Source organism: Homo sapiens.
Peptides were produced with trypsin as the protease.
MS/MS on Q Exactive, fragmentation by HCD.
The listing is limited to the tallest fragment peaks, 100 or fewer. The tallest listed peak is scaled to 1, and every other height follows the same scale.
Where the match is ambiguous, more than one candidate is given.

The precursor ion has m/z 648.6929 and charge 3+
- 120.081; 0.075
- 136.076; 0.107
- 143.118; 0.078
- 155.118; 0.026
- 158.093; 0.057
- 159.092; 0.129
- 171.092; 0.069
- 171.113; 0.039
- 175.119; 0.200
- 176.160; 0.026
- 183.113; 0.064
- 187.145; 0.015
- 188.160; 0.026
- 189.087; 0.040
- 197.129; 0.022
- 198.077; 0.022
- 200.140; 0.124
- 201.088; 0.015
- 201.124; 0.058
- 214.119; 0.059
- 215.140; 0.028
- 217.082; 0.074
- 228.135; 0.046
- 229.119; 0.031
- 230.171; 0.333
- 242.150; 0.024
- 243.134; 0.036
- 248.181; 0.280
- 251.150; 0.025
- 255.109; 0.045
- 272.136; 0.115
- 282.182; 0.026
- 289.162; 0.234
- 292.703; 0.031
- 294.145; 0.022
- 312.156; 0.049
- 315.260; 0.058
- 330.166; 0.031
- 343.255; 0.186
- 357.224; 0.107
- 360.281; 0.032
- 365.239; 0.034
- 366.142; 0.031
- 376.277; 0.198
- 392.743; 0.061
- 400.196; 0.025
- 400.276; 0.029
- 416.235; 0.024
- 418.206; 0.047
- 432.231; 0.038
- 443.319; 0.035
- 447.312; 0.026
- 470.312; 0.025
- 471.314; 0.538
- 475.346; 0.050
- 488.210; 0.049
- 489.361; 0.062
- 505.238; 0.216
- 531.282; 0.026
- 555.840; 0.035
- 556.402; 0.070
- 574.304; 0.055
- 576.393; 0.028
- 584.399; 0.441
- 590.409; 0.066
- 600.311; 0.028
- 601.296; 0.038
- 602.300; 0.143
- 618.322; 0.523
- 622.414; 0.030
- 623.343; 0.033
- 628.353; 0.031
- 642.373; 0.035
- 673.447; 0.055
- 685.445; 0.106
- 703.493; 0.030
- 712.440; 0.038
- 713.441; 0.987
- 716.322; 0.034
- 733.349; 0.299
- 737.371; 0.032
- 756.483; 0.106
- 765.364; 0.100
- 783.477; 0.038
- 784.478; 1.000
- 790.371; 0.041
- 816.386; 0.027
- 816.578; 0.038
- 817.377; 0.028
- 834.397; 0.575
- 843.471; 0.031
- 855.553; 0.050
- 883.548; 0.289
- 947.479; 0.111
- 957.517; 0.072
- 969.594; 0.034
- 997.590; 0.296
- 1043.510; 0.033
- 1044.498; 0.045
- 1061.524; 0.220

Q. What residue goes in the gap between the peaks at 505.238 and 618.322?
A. Gap: 113.084 | Match: leucine or isoleucine (L/I) | Residue mass: 113.084

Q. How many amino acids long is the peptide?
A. Residue count: 15.

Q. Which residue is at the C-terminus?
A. Arginine (R)

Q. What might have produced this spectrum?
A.
- [TMT6plex]-LQLEAVNITDLSENR (confident, 99%)

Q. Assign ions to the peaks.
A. int. AV-CO at 143.118, y1-NH3 at 158.093, int. AV at 171.113, y1 at 175.119, int. LS-H2O at 183.113, int. IT-CO at 187.145, int. TD-CO at 189.087, int. IT-H2O at 197.129, int. NI-CO at 200.140, int. EA at 201.088, int. LS at 201.124, int. VN at 214.119, int. IT at 215.140, int. TD at 217.082, int. NI at 228.135, int. DL at 229.119, tag ion at 230.171, int. QL at 242.150, int. LE at 243.134, y2-NH3 at 272.136, y2 at 289.162, int. ITD-H2O at 312.156, a1 at 315.260, int. ITD at 330.166, b1 at 343.255, y3-H2O at 400.196, y3 at 418.206, a2 at 443.319, b2 at 471.314, y4-NH3 at 488.210, y4 at 505.238, a3 at 556.402, b3 at 584.399, y5-H2O at 600.311, y5-NH3 at 601.296, y5 at 618.322, a4 at 685.445, b4 at 713.441, y6-NH3 at 716.322, y6 at 733.349, a5 at 756.483, b5 at 784.478, y7-H2O at 816.386, y7-NH3 at 817.377, y7 at 834.397, a6 at 855.553, b6 at 883.548, y8 at 947.479, a7 at 969.594, b7 at 997.590, y9-H2O at 1043.510, y9-NH3 at 1044.498, y9 at 1061.524

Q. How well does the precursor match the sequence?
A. Against the calculated m/z of 648.6915, the error is +2.2 ppm.

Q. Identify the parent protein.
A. Interleukin-1 receptor antagonist protein (IL1RN, P18510), residues 103 to 117.

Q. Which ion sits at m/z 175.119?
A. Identity of m/z 175.119: y1 - the last residue (R), charge 1+.